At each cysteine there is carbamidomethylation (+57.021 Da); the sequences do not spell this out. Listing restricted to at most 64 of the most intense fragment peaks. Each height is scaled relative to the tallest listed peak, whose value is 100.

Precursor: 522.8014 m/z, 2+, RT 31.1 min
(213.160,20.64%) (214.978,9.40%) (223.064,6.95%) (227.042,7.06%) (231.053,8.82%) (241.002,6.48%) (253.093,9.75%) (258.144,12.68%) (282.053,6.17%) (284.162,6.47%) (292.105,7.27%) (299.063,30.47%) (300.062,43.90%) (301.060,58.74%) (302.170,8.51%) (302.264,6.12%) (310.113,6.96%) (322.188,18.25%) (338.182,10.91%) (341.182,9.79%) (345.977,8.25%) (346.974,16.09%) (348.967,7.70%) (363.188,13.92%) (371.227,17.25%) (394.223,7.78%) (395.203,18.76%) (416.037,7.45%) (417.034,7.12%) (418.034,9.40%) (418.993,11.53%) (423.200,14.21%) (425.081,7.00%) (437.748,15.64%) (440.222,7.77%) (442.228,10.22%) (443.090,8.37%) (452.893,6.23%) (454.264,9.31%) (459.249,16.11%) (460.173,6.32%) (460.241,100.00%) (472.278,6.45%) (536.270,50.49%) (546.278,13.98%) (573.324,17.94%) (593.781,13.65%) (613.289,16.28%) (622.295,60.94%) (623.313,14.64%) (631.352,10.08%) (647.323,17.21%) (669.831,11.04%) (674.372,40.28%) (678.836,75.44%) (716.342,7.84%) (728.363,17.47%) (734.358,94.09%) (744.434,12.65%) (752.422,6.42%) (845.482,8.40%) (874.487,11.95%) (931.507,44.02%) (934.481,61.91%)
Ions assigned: {"y3 +SEK": 363.19, "y4 +P": 460.24, "y5 +L": 573.32, "y6 +T": 674.37, "y7 +K(+72.02)": 874.49, "y7^2": 437.75, "y8 +G": 931.51, "b3 +IGK(+72.02)": 371.23, "b4 +T": 472.28, "y2-18": 258.14, "y4-18": 442.23, "b4-18": 454.26, "b7-17": 752.42}
Best candidate: IGK(+72.02)TLPSEK (prob. 0.75)
Measured neutral mass: 1043.588 Da

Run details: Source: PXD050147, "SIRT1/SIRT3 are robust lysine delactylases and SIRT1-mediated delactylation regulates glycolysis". Species of origin: Homo sapiens. The study asks whether the sirtuins SIRT1 and SIRT3 remove lysine lactylation (Kla) and which proteins they target. Proteins from wild-type, SIRT1 knockout and SIRT3 knockout HepG2 cells were digested, and lactylated or acetylated peptides were enriched with pan-specific antibodies and quantified. Protein digestion was performed with trypsin. Instrument and fragmentation method: Q Exactive HF, HCD.